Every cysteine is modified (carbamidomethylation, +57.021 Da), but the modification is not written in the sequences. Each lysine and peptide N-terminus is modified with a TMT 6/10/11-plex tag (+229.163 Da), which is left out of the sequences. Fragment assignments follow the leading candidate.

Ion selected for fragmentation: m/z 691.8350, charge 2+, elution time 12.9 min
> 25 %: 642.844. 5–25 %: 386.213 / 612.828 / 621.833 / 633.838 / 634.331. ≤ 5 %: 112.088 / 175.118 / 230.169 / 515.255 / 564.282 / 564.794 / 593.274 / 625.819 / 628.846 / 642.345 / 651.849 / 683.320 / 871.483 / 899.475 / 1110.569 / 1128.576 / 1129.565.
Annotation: 112.088 (imm(R-17)); 175.118 (y1); 230.169 (tag ion); 386.213 (y3); 515.255 (y4); 642.844 (parent-98^2); 683.320 (parent-17^2); 899.475 (b6-98); 1110.569 (b8-98)
Rank 1: S(+79.97)VSREEPNR
Probability correct: 0.60
Other possibilities: SVS(+79.97)REEPNR, 0.30
These differ only in where the modification sits.
Protein match: Desmoplakin-B isoform X1 (dspb, A0AC58I232)
Organism: Danio rerio
Observed mass: 1381.655 Da

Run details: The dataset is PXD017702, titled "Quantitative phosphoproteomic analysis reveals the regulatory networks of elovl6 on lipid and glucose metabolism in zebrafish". The analysed material came from Danio rerio. The sample: material: liver; extract: IMAC phosphopeptide enrichment; tmt mix: wild type and elovl6 knockout livers. Proteolysis was carried out with trypsin. Precursors were fragmented using HCD; instrument: Q Exactive Plus.